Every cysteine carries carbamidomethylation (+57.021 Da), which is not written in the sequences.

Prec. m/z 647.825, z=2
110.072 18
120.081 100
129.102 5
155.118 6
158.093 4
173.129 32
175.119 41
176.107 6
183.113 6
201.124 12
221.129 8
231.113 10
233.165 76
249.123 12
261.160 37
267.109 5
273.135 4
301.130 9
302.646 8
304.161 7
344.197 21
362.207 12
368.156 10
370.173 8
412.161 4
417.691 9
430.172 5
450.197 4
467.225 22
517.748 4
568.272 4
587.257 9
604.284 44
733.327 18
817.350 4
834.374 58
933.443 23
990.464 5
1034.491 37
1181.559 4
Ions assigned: 175.119 (y1 +R), 304.161 (y2 +E), 467.225 (y3 +Y), 604.284 (y4 +H), 733.327 (y5 +E), 834.374 (y6 +T), 417.691 (y6 2+), 933.443 (y7 +V), 1034.491 (y8 +T), 517.748 (y8 2+), 1181.559 (y9 +F), 261.160 (b2 +LF), 362.207 (b3 +T), 158.093 (y1-NH3), 450.197 (y3-NH3), 587.257 (y4-NH3), 817.350 (y6-NH3), 344.197 (b3-H2O), 233.165 (a2), 173.129 (TV-CO internal), 183.113 (TV-H2O internal), 201.124 (TV internal), 221.129 (FT-CO internal), 231.113 (FT-H2O internal), 249.123 (FT internal), 267.109 (EH internal), 273.135 (HY-CO internal), 301.130 (HY internal), 368.156 (TEH internal), 412.161 (EHY-H2O internal), 430.172 (EHY internal), 110.072 (H immonium), 120.081 (F immonium)
Peptide call: LFTVTEHYER (almost certain, 99%)
Modified residues: none | Theoretical neutral mass: 1293.6354 Da | Cleavages seen: 9 of 9 | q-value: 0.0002 | Order not fixed by the main ion series: none

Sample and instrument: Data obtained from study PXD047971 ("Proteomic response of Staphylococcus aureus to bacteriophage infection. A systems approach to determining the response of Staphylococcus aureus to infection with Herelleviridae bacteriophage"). The origin of the sample is Staphylococcus aureus. Experimental condition: strain: SA191REV (sequence type 239); material: cells; medium: LB. Proteolysis: trypsin. Spectrometer: Q Exactive HF.